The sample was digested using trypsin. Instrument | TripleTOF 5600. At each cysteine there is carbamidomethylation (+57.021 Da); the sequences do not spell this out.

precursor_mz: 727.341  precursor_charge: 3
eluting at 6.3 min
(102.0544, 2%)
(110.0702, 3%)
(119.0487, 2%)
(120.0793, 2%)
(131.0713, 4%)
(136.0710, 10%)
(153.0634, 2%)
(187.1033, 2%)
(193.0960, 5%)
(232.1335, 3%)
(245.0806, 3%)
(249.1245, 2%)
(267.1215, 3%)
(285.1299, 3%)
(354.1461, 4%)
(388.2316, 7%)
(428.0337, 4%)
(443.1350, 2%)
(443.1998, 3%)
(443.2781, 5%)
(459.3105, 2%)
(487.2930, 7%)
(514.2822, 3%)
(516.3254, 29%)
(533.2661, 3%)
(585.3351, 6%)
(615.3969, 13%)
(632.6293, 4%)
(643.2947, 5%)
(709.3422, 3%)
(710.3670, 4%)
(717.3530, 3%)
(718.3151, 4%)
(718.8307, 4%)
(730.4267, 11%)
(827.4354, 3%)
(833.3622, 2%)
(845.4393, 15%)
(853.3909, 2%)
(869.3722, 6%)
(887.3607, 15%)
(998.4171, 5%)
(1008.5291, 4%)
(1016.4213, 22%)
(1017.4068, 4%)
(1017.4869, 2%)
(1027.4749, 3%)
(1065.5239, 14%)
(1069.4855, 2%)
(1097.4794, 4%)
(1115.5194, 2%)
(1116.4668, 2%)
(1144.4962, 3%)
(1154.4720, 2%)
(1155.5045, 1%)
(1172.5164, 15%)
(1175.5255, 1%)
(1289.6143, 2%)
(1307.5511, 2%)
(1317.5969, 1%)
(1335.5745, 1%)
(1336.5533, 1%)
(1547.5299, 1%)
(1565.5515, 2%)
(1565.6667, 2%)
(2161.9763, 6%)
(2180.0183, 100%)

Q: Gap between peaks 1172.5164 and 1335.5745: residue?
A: A gap of 163.0581 fits tyrosine (Y), residue mass 163.0633.

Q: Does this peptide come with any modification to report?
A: Nope.

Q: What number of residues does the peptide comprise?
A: It has 19 residues.

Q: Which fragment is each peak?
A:
102.05: a1+
245.08: b2+
459.31: y4+
516.33: y5+
533.27: y10++
615.40: y6+
730.43: y7+
827.44: y8-H2O+
845.44: y8+
869.37: b7-H2O+
887.36: b7+
998.42: b8-H2O+
1008.53: y9+
1016.42: b8+
1017.49: y18-NH3++
1065.52: y10+
1097.48: b9-H2O+
1172.52: b10+
1335.57: b11+
2180.02: precursor+

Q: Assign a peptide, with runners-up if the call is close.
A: EDEERLDEVGYDDVGGVRK
Assignment confidence: firm, 99%
Alternative assignments: -

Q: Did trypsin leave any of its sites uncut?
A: n = 2; after R5 and R18.

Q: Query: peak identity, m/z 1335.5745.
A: The annotation at m/z 1335.5745 is b11+, which stands for the first 11 residues (EDEERLDEVGY), charge 1+.

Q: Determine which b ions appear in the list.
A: b2, b7, b8, b10 and b11.

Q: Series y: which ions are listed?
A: y4, y5, y6, y7, y8, y9 and y10.